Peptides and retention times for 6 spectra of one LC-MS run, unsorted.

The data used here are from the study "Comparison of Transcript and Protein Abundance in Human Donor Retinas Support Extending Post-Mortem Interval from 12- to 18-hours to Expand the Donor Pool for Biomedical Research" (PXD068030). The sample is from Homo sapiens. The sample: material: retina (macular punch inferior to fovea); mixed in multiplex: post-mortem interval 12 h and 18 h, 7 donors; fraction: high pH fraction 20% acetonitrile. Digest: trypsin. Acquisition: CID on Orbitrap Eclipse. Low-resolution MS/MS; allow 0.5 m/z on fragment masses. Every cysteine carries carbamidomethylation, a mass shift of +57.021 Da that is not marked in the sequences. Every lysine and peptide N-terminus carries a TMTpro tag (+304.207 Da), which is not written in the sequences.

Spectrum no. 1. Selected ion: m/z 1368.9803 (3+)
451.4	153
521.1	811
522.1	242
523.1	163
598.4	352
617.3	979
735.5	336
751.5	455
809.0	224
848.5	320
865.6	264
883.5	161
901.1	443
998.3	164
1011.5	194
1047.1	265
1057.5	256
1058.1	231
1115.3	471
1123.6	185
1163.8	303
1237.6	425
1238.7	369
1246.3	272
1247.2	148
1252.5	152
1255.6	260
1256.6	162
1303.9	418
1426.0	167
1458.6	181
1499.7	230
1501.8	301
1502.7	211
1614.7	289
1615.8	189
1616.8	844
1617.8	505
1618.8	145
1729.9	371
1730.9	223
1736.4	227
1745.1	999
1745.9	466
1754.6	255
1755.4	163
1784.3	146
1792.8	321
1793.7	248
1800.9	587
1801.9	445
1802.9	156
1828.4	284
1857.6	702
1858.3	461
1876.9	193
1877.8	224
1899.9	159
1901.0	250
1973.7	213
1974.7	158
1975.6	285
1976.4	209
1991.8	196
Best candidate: SPQPPAEEDEDDFDDTLVAIDTYNCDLHFK (prob. 99%)
Peak identities: y27^2+ (1745.1) | b3 (617.3) | y10 (1616.8) | y29^2+ (1857.6) | y12 (1800.9) | y10 iso1 (1617.8) | y16^2+ (1115.3) | y9^2+ (751.5) | y12 iso1 (1801.9) | y12^2+ (901.1) | y7 (1237.6) | y19^2+ (1303.9) | y11 (1729.9) | y7 iso1 (1238.7) | y2 (598.4) | y3 (735.5) | y4 (848.5) | y27^3+ or y17-18^2+ (1163.8) | y9 (1501.8) | b12 (1614.7) | y18^2+ (1246.3) | b16^2+ (1047.1) | y11^2+ (865.6) | b9 (1255.6) | y15^2+ (1057.5) | b28^2+ (1754.6) | b11 (1499.7) | y10^2+ (809.0) | b14 iso1 (1877.8) | y11 iso1 (1730.9) | y9 iso1 (1502.7) | b15 (1991.8) | b7 (1011.5) | b14 (1876.9) | b12 iso1 (1615.8) | y6 (1123.6) | y21^2+ or b23-18^2+ (1426.0) | b9 iso1 (1256.6) | y13 (1899.9) | y1 (451.4)
Retention time: 90.4 min

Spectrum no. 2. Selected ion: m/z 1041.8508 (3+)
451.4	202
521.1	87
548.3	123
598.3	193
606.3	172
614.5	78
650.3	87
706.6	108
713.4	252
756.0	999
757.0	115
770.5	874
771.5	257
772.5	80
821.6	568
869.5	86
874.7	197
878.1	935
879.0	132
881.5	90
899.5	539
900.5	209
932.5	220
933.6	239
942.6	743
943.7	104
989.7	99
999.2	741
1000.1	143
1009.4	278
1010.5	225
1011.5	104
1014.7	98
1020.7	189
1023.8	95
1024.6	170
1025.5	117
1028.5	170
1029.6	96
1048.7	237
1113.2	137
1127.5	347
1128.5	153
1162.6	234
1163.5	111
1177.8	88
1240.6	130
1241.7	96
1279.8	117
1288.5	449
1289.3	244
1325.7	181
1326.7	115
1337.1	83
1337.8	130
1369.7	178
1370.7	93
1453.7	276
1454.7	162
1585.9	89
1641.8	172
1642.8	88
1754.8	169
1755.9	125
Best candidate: SVDPTQTEYQGMIEIVEEGDM(ox)K (prob. 99%)
Peak identities: b11^2+ (756.0) | b13^2+ (878.1) | y4 (770.5) | b14^2+ (942.6) | b15^2+ (999.2) | b12^2+ (821.6) | y5 (899.5) | y7 (1127.5) | b10 (1453.7) | y4 iso1 (771.5) | y3 (713.4) | b14-18^2+ (933.6) | b16^2+ (1048.7) | b8 (1162.6) | b6 (932.5) | y5 iso1 (900.5) | y1 (451.4) | y2 (598.3) | b9 (1325.7) | y9 (1369.7) | b12 (1641.8) | b3 (606.3) | y6 (1028.5) | b13 (1754.8) | b10 iso1 (1454.7) | y7 iso1 (1128.5) | b17^2+ (1113.2) | y8 (1240.6) | b13 iso1 (1755.9) | b9 iso1 (1326.7) | b8 iso1 (1163.5) | y8 iso1 (1241.7) | y6 iso1 (1029.6) | y9 iso1 (1370.7) | y5-18 (881.5) | b12 iso1 (1642.8) | b18^2+ (1177.8) | b21^2+ (1337.1)
Retention time: 86.5 min

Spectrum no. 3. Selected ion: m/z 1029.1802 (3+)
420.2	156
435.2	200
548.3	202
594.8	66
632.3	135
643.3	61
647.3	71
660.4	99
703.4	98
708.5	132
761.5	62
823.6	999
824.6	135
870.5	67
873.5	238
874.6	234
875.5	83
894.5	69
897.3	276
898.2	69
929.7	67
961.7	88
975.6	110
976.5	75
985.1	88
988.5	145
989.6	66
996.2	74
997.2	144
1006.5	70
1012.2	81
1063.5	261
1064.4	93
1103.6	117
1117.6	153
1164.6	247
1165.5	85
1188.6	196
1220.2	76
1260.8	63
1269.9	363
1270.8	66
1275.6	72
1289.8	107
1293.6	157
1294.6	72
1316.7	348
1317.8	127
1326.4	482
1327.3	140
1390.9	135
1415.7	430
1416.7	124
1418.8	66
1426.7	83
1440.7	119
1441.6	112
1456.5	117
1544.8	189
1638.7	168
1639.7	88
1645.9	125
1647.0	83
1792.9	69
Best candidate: ELLTLTQGEENLFETGDDEVIEMR (prob. 99%)
Peak identities: b12^2+ (823.6) | b21^2+ (1326.4) | b20^2+ or y22^2+ (1269.9) | b13^2+ (897.3) | y9 (1063.5) | y10 (1164.6) | y7-18 (873.5) | y4 (548.3) | y3 (435.2) | y11 (1293.6) | y8-18 (988.5) | b22^2+ (1390.9) | b12 (1645.9) | y12 (1440.7) | b7 (1103.6) | b23^2+ (1456.5) | y12 iso1 (1441.6) | b6 (975.6) | b9 (1289.8) | b3 (660.4) | y9 iso1 (1064.4) | b14^2+ (961.7) | y10 iso1 (1165.5) | b12 iso1 (1647.0) | b15^2+ (1012.2) | b19^2+ (1220.2) | b6 iso1 (976.5) | y11-18 (1275.6) | y11 iso1 (1294.6) | y5 (647.3) | y8 (1006.5) | b13 (1792.9) | y8-18 iso1 (989.6) | b10 (1418.8) | b20-18^2+ (1260.8) | b4 (761.5)
Retention time: 99.7 min

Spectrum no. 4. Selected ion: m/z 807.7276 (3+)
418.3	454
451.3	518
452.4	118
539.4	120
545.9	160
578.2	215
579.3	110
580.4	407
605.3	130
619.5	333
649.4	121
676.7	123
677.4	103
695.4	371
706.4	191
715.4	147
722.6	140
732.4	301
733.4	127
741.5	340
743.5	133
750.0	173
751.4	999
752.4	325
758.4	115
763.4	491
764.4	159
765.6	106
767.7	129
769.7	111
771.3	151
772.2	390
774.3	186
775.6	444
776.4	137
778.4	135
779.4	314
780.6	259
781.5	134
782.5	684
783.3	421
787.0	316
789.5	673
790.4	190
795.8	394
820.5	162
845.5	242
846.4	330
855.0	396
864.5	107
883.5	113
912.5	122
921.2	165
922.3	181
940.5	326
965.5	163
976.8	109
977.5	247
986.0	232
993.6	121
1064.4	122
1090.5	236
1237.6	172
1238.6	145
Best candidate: IPDSEMLM(ox)DEGTSDEK (prob. 95%)
Peak identities: y4 (782.5) | y1 (451.3) | b1 (418.3) | y2 (580.4) | b13-18^2+ (855.0) | y3 (695.4) | b10^2+ (741.5) | b8^2+ (619.5) | b5 (846.4) | y6 (940.5) | b10-18^2+ (732.4) | b6 (977.5) | b15^2+ (986.0) | b8 (1237.6) | b12^2+ (820.5) | b8 iso1 (1238.6) | b14-18^2+ (912.5) | y15-18^2+ (993.6) | y1 iso1 (452.4) | y5 (883.5)
Retention time: 65.3 min

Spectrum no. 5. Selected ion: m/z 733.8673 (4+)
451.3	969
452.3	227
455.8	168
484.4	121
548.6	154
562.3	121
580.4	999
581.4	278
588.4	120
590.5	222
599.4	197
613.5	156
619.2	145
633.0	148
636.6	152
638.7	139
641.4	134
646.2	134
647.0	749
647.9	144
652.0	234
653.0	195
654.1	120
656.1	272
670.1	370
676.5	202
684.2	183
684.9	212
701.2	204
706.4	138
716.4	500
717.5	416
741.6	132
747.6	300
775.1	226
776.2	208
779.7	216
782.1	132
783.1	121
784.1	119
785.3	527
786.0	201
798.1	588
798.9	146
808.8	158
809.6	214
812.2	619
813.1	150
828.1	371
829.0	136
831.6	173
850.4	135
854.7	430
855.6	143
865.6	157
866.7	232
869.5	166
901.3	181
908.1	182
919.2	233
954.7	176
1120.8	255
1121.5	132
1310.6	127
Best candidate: M(ox)AEDEAETIGNLIEECGGLEK (prob. 99%)
Peak identities: y2 (580.4) | y1 (451.3) | y12^2+ (812.2) | b12^2+ (798.1) | b13^2+ (854.7) | y9^2+ (670.1) | y2 iso1 (581.4) | b18^2+ (1120.8) | y14^2+ or b14^2+ (919.2) | y8^2+ (613.5) | b11^2+ (741.6) | b9 (1310.6) | y6^2+ or b6^2+ (484.4) | y2-18 (562.3)
Retention time: 88.9 min

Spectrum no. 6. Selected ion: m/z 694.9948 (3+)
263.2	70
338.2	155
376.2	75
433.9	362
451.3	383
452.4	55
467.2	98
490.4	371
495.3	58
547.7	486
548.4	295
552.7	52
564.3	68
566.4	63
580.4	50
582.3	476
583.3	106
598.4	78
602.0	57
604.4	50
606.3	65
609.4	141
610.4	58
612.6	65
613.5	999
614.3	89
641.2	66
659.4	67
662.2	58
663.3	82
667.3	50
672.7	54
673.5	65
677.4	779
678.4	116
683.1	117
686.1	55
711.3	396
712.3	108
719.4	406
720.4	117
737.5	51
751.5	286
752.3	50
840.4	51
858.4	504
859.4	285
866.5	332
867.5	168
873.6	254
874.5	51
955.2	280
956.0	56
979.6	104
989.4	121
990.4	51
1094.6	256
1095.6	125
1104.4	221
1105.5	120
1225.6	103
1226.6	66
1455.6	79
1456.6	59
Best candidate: GEDIFLDMFEDEYR (prob. 99%)
Peak identities: b8^2+ (613.5) | y6 (858.4) | b7^2+ (547.7) | y4 (582.3) | b4 (719.4) | y5 (711.3) | b6^2+ (490.4) | b5^2+ (433.9) | b5 (866.5) | b10^2+ (751.5) | y6 iso1 (859.4) | b13^2+ (955.2) | b7 (1094.6) | b12^2+ (873.6) | y8 (1104.4) | b5 iso1 (867.5) | y2 (338.2) | y9^2+ (609.4) | b7 iso1 (1095.6) | y7 (989.4) | y8 iso1 (1105.5) | b4 iso1 (720.4) | y10^2+ (683.1) | y5 iso1 (712.3) | y4 iso1 (583.3) | b6 (979.6) | b8 (1225.6) | y3 (467.2) | y4-18 (564.3) | b8 iso1 (1226.6) | b3 (606.3) | y7^2+ (495.3) | y8^2+ (552.7) | y6-18 (840.4) | y7 iso1 (990.4) | b8-18^2+ (604.4)
Retention time: 100.5 min